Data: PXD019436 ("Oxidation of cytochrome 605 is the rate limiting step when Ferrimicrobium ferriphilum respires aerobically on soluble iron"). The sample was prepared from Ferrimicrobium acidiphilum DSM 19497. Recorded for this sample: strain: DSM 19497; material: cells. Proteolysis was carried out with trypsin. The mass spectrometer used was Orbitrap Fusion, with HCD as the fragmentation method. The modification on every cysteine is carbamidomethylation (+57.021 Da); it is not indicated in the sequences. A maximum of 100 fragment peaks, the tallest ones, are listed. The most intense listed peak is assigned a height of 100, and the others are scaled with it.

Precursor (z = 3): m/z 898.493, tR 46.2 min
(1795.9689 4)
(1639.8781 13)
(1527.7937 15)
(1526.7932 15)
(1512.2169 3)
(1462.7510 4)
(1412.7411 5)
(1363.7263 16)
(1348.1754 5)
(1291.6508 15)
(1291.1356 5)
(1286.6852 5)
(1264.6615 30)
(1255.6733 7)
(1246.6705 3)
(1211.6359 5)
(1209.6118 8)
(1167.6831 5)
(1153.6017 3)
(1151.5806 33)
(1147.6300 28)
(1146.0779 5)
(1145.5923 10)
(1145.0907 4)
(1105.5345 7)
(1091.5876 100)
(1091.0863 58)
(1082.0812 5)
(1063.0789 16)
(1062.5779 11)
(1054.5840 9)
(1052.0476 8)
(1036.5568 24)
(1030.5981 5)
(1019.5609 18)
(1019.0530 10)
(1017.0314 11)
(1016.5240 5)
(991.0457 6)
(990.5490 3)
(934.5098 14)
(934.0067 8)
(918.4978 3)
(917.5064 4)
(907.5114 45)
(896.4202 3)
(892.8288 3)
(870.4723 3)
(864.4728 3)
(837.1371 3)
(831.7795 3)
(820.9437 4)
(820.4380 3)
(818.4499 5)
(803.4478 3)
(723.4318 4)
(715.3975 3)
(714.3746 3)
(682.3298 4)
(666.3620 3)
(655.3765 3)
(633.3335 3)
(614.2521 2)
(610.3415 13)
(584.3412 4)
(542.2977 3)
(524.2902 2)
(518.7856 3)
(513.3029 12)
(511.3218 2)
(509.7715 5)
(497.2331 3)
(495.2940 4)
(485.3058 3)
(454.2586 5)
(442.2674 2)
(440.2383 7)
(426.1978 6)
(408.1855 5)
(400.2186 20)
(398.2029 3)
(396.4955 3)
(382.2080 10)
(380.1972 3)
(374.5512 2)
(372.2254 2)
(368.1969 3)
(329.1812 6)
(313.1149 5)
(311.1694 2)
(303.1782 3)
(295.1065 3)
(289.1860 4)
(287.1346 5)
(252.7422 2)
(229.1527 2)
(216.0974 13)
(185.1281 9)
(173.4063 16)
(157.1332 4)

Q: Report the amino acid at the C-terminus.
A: R, that is, arginine.

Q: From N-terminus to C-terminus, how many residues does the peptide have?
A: 26 residues long.

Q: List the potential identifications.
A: LASQIGSGLAGVLYVLDEPSIGLHQR (prob. 0.99)

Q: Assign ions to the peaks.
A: 157.1332 = a2; 185.1281 = b2; 216.0974 = int(SQ); 287.1346 = int(ASQ); 303.1782 = y2; 311.1694 = int(SQI-H2O); 329.1812 = int(SQI); 372.2254 = a4; 382.2080 = b4-H2O; 400.2186 = b4; 440.2383 = y3; 454.2586 = y8^2; 485.3058 = a5; 495.2940 = b5-H2O; 509.7715 = y9-H2O^2; 513.3029 = b5; 518.7856 = y9^2; 610.3415 = y5; 714.3746 = b8; 723.4318 = y6; 820.4380 = y14^2; 820.9437 = y14^2+i; 907.5114 = y8; 934.0067 = y17^2; 934.5098 = y17^2+i; 990.5490 = y18^2; 991.0457 = y18^2+i; 1019.0530 = y19^2; 1019.5609 = y19^2+i; 1036.5568 = y9; 1054.5840 = b12; 1062.5779 = y20^2; 1063.0789 = y20^2+i; 1082.0812 = y21-H2O^2; 1091.0863 = y21^2; 1091.5876 = y21^2+i; 1147.6300 = y22^2; 1151.5806 = y10; 1167.6831 = b13; 1264.6615 = y11; 1363.7263 = y12; 1526.7932 = y13; 1527.7937 = y13+i; 1639.8781 = y14; 1795.9689 = y16